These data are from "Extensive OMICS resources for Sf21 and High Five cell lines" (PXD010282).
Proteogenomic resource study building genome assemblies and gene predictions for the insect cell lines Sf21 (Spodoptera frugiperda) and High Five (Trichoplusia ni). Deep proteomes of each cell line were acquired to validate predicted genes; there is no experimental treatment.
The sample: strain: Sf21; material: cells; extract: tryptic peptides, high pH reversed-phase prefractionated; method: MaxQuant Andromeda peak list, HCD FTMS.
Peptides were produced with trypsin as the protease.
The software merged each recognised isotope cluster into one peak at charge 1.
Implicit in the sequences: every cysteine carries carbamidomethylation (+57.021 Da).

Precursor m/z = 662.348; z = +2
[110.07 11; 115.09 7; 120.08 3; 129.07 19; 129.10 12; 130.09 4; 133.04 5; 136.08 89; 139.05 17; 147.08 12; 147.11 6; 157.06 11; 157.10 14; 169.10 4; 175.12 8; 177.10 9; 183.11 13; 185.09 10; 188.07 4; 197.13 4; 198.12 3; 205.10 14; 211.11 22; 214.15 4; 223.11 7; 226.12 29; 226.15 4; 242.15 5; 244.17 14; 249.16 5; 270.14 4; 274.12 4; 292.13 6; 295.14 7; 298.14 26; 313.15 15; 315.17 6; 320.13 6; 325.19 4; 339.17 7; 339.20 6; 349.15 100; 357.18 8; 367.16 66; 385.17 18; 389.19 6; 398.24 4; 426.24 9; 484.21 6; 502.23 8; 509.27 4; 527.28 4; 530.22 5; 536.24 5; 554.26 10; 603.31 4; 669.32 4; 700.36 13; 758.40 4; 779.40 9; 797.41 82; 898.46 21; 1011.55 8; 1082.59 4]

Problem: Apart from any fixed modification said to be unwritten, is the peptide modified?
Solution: None to report.

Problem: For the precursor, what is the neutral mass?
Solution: Take the m/z, subtract 1.00728, multiply what remains by 2, and you get 1322.681 Da.

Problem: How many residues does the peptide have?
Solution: Length: 13 residues.

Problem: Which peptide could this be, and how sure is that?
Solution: SPQLTPPSQGSPK
Assignment confidence: 99%

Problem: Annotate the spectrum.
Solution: 147.11 y1, 244.17 y2, 603.31 y6, 700.36 y7, 797.41 y8, 898.46 y9, 1011.55 y10, 185.09 b2, 313.15 b3, 426.24 b4, 527.28 b5, 129.10 y1-18, 130.09 y1-17, 779.40 y8-18, 295.14 b3-18, 509.27 b5-18, 157.10 a2, 398.24 a4, 339.20 int(PQL), 554.26 int(PPSQGS)

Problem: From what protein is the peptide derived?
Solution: Mediator of RNA polymerase II transcription subunit 1 (LOC118268904, A0A9R0D447, Spodoptera frugiperda), residues 1195 to 1207 (shared; other genes: 2).

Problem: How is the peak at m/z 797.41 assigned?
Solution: The ion y8 gives the peak at m/z 797.41; it corresponds to the last 8 residues (PPSQGSPK), charge 1+.

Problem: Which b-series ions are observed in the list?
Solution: b2, b3, b4 and b5.

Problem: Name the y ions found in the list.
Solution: y1, y2, y6, y7, y8, y9 and y10.